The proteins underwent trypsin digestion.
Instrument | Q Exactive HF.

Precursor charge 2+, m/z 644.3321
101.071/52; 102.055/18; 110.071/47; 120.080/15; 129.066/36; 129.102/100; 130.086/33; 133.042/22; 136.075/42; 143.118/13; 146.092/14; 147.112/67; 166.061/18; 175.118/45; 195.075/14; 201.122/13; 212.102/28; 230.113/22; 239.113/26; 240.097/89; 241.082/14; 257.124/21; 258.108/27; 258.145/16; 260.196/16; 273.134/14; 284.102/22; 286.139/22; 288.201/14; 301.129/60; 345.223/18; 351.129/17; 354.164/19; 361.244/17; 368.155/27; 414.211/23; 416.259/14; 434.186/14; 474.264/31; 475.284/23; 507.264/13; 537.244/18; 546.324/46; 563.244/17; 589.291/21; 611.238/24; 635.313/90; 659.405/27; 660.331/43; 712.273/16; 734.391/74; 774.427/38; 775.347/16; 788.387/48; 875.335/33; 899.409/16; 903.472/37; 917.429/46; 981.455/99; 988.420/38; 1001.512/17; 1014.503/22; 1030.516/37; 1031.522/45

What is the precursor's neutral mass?
From (m/z − 1.00728) × 2 we get 1286.650 Da.

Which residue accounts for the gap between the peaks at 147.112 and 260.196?
The peaks are 113.084 apart, matching leucine or isoleucine (L/I) with residue mass 113.084.

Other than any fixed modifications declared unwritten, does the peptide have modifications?
No, nothing to report.

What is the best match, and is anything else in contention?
{"QQQEDIANTIK": 0.99}

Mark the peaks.
101.071 -> a1 | 102.055 -> E immonium | 129.102 -> y1-H2O | 130.086 -> y1-NH3 | 147.112 -> y1 | 239.113 -> b2-H2O | 240.097 -> b2-NH3 | 257.124 -> b2 | 260.196 -> y2 | 361.244 -> y3 | 368.155 -> b3-NH3 | 475.284 -> y4 | 507.264 -> y9-H2O²⁺ | 546.324 -> y5 | 611.238 -> b5-H2O | 659.405 -> y6 | 774.427 -> y7 | 903.472 -> y8 | 1014.503 -> y9-NH3 | 1031.522 -> y9

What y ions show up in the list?
y1, y2, y3, y4, y5, y6, y7, y8 and y9.

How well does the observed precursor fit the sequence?
Compared with the calculated m/z (644.3306), the error amounts to +2.3 ppm.

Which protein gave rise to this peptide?
E3 ubiquitin-protein ligase TRIM71-like (LOC116301372, A0A6P8IHV4, Actinia tenebrosa), residues 216 to 226.

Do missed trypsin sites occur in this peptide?
Zero missed sites.